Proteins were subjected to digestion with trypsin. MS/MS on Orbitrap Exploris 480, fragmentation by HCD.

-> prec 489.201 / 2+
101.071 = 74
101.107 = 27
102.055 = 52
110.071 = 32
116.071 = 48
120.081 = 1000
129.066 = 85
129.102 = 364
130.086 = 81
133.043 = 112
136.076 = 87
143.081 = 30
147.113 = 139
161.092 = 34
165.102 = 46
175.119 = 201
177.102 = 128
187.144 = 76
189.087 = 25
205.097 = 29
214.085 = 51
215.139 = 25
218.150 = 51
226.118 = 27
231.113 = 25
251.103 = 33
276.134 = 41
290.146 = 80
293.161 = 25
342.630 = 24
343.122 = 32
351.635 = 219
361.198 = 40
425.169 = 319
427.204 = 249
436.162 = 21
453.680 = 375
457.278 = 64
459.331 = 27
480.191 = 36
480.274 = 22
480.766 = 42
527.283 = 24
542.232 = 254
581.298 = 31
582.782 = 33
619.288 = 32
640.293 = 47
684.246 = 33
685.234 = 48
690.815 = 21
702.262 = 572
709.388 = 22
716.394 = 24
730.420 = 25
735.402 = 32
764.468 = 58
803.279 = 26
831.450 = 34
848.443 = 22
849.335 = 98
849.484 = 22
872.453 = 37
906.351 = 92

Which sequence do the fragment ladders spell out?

Taking the precursor at m/z 489.201 with its charge of 2+, we get a neutral mass of 976.387 Da.

y series, C-terminal residue first, counted from water plus a proton (19.018):
y1 175.119: +156.101 = R
y2 290.146: +115.027 = D
y3 427.204: +137.058 = H
y4 542.232: +115.028 = D
y5 702.262: +160.030 = C(+57.02)
y6 849.335: +147.073 = F
y7 906.351: +57.016 = G
Delta mass, final y ion to intact peptide (MH+): 71.04 = A

The b series is read from the N-terminus and starts from a proton (1.007):
b? 129.066: +128.059 = a gap, perhaps Q, or A + G
b? 276.134: +147.068 = F
b? 436.162: +160.028 = C(+57.02)
b? 803.279: +367.117 = an unread stretch
From the end of the b ladder to the whole peptide (MH+, less water): 156.11 = R

Calculated mass 976.382 Da; matched peptide AGFC[Carbamidomethyl]DHDR.

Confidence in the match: 0.99
Fragment ions:
a2: 101.071
imm H: 110.071
imm F: 120.081
b2: 129.066
imm C(cam): 133.043
y1: 175.119
int GF-28: 177.102
int GF: 205.097
b3: 276.134
y2: 290.146
y5-18(2+): 342.630
y5-17(2+): 343.122
y5(2+): 351.635
y6(2+): 425.169
y3: 427.204
b4: 436.162
y7(2+): 453.680
prec-18(2+): 480.191
y4: 542.232
y5-18: 684.246
y5-17: 685.234
y5: 702.262
b7: 803.279
y6: 849.335
y7: 906.351